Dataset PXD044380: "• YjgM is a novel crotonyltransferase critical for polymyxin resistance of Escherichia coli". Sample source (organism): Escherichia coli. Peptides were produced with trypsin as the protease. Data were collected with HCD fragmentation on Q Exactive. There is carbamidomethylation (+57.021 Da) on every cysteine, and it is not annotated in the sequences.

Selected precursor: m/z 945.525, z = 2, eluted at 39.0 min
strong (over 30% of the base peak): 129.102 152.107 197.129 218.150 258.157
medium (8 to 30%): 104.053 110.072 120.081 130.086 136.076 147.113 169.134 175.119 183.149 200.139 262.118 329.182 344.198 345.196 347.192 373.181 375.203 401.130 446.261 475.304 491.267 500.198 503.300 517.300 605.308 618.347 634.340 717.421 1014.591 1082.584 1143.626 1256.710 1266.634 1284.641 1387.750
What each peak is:
147.113  y1+
218.150  y2+
347.192  y3+
446.261  y4+
517.300  y5+
618.347  y6+
717.421  y7+
1014.591  y9+
1143.626  y10+
1256.710  y11+
1387.750  y12+
503.300  b4+
634.340  b5+
129.102  y1-H2O+
130.086  y1-NH3+
200.139  y2-H2O+
329.182  y3-H2O+
258.157  b2-H2O+
475.304  a4+
262.118  int FN
375.203  int FNL
104.053  M immonium
120.081  F immonium
Candidate: KFNLMLETK(cr)VTAVEAK, probability 0.99
Mods: crotonylation on K9
Theoretical neutral mass: 1889.0332 Da
Cleavages seen: 11 of 15
Protein match: Dihydrolipoyl dehydrogenase (lpdA, P0A9P2)
Protein positions: 229-244
Protein's organism: Escherichia coli
Precursor neutral mass: 1889.035 Da
Residues the ladder does not order: K1-L4, T8-K9